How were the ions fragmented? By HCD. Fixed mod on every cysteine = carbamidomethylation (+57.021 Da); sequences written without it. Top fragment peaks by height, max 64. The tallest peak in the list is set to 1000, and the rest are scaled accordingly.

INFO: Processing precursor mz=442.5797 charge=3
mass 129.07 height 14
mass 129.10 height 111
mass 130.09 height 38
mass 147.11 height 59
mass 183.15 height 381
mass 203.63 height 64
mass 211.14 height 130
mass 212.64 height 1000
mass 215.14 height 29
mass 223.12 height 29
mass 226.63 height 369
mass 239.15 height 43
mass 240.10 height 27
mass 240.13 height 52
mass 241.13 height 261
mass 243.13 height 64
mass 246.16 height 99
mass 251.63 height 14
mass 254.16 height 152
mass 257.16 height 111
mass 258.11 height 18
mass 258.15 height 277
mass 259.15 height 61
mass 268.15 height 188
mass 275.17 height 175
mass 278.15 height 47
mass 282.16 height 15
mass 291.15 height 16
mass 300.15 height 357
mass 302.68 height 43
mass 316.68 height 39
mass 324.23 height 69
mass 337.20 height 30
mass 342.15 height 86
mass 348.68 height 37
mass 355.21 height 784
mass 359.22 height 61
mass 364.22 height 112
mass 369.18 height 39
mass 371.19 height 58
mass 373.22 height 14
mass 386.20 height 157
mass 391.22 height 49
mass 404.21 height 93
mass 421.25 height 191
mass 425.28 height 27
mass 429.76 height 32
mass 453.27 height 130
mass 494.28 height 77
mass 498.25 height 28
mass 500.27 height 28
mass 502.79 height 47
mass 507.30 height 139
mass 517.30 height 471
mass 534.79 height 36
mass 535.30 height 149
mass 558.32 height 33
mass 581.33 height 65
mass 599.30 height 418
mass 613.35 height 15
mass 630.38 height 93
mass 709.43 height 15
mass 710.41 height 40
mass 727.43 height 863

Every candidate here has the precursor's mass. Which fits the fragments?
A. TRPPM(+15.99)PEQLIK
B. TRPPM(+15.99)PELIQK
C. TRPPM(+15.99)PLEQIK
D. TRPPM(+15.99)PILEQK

Option D: TRPPM(+15.99)PILEQK. Per candidate, the matched b and y ions number 11 for A, 12 for B, 12 for C and 14 for D.

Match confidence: near certain, 99%
What each peak is: 129.10 [y1-18], 130.09 [y1-17], 147.11 [y1], 183.15 [internal PI-28], 211.14 [internal PI], 215.14 [internal LE-28], 226.63 [b4^2+], 240.10 [internal EQ-18], 241.13 [b2-17], 243.13 [internal LE], 257.16 [y2-18], 258.11 [internal EQ], 258.15 [b2], 275.17 [y2], 291.15 [b5-18^2+], 300.15 [b5^2+], 324.23 [internal PIL], 337.20 [b3-18], 342.15 [internal PPM(+15.99)], 348.68 [b6^2+], 355.21 [b3], 364.22 [y6^2+], 371.19 [internal LEQ], 386.20 [y3-18], 404.21 [y3], 421.25 [prec-64^3+], 453.27 [internal PILE], 498.25 [internal RPPM(+15.99)], 500.27 [y4-17], 502.79 [y9-64^2+], 517.30 [y4], 534.79 [y9^2+], 535.30 [b5-64], 599.30 [b5], 630.38 [y5], 710.41 [y6-17], 727.43 [y6]